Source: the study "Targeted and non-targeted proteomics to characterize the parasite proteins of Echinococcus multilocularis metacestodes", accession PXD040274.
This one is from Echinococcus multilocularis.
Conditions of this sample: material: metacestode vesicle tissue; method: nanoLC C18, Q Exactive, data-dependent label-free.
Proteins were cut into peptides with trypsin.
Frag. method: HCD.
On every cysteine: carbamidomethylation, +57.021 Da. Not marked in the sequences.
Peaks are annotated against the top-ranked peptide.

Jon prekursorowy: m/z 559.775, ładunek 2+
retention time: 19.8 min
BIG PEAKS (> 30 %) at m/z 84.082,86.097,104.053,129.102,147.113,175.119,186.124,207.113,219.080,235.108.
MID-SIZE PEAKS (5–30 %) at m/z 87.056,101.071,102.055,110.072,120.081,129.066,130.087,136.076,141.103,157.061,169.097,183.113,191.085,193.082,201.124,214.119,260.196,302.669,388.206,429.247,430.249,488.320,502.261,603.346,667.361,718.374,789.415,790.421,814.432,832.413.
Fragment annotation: 175.119 y(1) +R | 488.320 y(4) +SLI | 603.346 y(5) +D | 718.374 y(6) +D | 832.413 y(7) +N | 129.066 b(2) +GA | 101.071 a(2) | 86.097 immonium L/I | 87.056 immonium N
Ranking:
* GAGTNDDSLIR (0.99)
PTMs: none
Formula: C44H75N15O19
Intensity explained: 23%
Bonds covered: 6 of 10
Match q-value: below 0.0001
Source protein: Annexin (EmuJ_000243600, A0A087W1V1)
Protein's organism: Echinococcus multilocularis